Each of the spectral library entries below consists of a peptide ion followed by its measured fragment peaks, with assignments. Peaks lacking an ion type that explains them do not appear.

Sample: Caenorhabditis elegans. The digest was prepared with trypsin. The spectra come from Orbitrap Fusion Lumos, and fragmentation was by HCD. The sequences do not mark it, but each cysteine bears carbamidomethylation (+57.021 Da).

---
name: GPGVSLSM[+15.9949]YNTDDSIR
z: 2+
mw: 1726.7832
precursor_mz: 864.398
mass_to_charge: [1353.634, 283.178, 1417.634, 1153.517, 1217.519, 983.448, 212.104, 1266.604, 1066.486, 175.120, 375.238, 820.386, 1330.598, 490.267, 311.174, 706.349, 1130.484, 155.082, 1573.708]
h: [100.00, 84.88, 73.73, 72.35, 62.91, 48.29, 45.12, 31.13, 29.06, 27.17, 26.71, 26.45, 25.50, 22.56, 21.05, 20.70, 18.06, 14.40, 9.75]
label: ["y12-CH4SO", "a4", "y12", "y10-CH4SO", "y10", "y8", "b3", "y11-CH4SO", "y9-CH4SO", "y1", "y3", "y7", "y11", "y4", "b4", "y6", "y9", "b2", "y14"]
Est. probability: 0.99

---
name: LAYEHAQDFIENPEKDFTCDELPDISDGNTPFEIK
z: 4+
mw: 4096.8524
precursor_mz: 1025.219
mass_to_charge: [1432.689, 1107.535, 1075.494, 213.088, 633.366, 905.477, 1213.032, 1431.663, 1188.578, 1317.613, 1020.508, 716.854, 928.431, 374.172, 685.331, 1415.679, 1334.095, 1335.628, 147.114, 614.302, 326.174, 1277.064, 136.076, 1414.659, 1212.527, 260.199, 734.414, 1066.482, 1057.473, 129.103, 528.229, 1090.504, 227.105, 413.204, 185.092, 355.202, 245.077, 120.082]
h: [100.00, 62.33, 59.32, 50.76, 49.87, 43.05, 38.79, 36.59, 35.74, 34.07, 32.01, 28.79, 27.29, 23.31, 21.12, 20.93, 19.81, 19.51, 18.34, 18.20, 17.70, 16.25, 15.21, 14.69, 14.63, 14.05, 12.58, 12.42, 12.15, 11.91, 11.37, 11.13, 10.72, 10.65, 9.98, 9.86, 8.51, 8.25]
label: ["y13", "y10", "b9", "int PD", "y5", "y8", "b20²⁺ 13C", "b12", "b10", "b11", "y9", "y13²⁺", "b8", "int PFE", "b6", "y13-NH3", "y23²⁺", "y12", "y1", "b5", "int LPD", "b21²⁺", "immonium Y", "y13-H2O", "b20²⁺", "y2", "y6", "b18-NH3²⁺", "y27³⁺", "y1-H2O", "int PDISD", "y10-NH3", "int PE", "int PDIS", "int PD-CO", "int PEK", "int DE", "immonium F"]
Est. probability: 0.99

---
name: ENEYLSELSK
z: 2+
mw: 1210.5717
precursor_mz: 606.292
mass_to_charge: [563.307, 676.392, 839.455, 355.127, 226.083, 234.146, 968.494, 136.076, 201.125, 244.094, 347.232, 129.103, 476.278, 147.113, 330.168, 173.129, 518.190, 312.158, 545.297, 216.135, 130.087, 373.137, 493.234, 293.115, 227.068, 265.120]
h: [100.00, 95.07, 66.89, 45.53, 36.28, 33.76, 32.20, 28.42, 25.39, 24.87, 21.07, 16.86, 16.17, 15.14, 14.76, 14.22, 11.96, 8.01, 7.51, 7.21, 7.09, 7.06, 6.60, 6.09, 6.02, 5.28]
label: ["y5", "y6", "y7", "b3-H2O", "b2-H2O", "y2", "y8", "immonium Y", "int LS", "b2", "y3", "y1-H2O", "y4", "y1", "int LSE", "int LS-CO", "b4-H2O", "int LSE-H2O", "y5-H2O", "y2-H2O", "y1-NH3", "b3", "int EYLS", "int EY", "b2-NH3", "int EY-CO"]
Est. probability: 0.99

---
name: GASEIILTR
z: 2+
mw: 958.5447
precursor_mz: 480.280
mass_to_charge: [502.336, 615.420, 389.252, 831.492, 744.459, 217.083, 175.120, 327.131, 276.168, 189.088, 216.099, 199.072, 129.066, 330.167, 198.088, 345.142, 312.155, 259.142, 215.140, 440.219, 372.226, 199.181, 430.229, 726.451, 197.129, 813.480, 227.176, 458.227, 187.145, 471.275, 317.145, 443.252]
h: [100.00, 82.52, 41.26, 35.30, 25.59, 22.35, 20.08, 17.24, 12.38, 11.60, 10.23, 9.89, 9.75, 8.73, 8.71, 8.26, 7.46, 6.88, 6.07, 6.06, 5.71, 5.62, 5.51, 4.70, 4.16, 3.37, 3.29, 2.98, 2.87, 2.85, 2.73, 2.55]
label: ["y4", "y5", "y3", "y7", "y6", "int SE", "y1", "b4-H2O", "y2", "int SE-CO", "b3", "int SE-H2O", "b2", "int SEI", "b3-H2O", "b4", "int SEI-H2O", "y2-NH3", "int LT", "b5-H2O", "y3-NH3", "int II-CO", "a5", "y6-H2O", "int LT-H2O", "y7-H2O", "int II", "b5", "int LT-CO", "prec-H2O²⁺", "a4", "int SEII"]
Est. probability: 0.99